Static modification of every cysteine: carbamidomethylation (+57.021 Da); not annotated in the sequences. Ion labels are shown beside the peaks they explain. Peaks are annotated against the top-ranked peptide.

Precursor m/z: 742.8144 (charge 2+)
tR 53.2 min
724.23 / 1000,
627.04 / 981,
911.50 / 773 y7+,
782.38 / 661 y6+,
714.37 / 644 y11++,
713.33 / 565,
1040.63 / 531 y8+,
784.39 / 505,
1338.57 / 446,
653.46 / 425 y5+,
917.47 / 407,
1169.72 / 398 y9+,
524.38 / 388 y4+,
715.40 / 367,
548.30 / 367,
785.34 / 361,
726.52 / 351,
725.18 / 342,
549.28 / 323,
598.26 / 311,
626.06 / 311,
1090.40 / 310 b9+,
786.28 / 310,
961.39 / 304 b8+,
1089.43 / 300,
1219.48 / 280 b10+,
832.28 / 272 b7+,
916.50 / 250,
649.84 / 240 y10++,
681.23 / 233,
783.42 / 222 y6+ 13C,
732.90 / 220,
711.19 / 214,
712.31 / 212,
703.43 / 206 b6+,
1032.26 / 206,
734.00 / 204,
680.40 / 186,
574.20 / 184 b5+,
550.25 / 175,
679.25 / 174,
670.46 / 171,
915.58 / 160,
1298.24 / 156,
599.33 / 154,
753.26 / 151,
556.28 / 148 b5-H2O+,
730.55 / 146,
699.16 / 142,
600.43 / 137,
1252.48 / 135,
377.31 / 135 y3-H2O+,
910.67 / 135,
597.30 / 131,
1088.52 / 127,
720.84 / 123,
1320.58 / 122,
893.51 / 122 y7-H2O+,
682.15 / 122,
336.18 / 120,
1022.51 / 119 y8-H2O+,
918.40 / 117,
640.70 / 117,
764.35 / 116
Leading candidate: GEEEEEEEEELK[Label:13C(6)], 0.99
Precursor mass error: -0.2 ppm; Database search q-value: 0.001; Protein: Ubiquitin carboxyl-terminal hydrolase 10 (UBP10, P53874); Taxon: Saccharomyces cerevisiae; Precursor neutral mass: 1483.614 Da

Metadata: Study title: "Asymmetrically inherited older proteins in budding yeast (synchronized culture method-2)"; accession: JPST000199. Organism(s): Saccharomyces cerevisiae. Conditions of this sample: run type: fraction series; material: mother cells; time: one synchronized cell cycle from virgin G1 cells; fraction: 1. The proteins were cleaved with trypsin. The mass spectrometer used for acquisition was LTQ Orbitrap. MS2 resolution: low (0.5 m/z tolerance).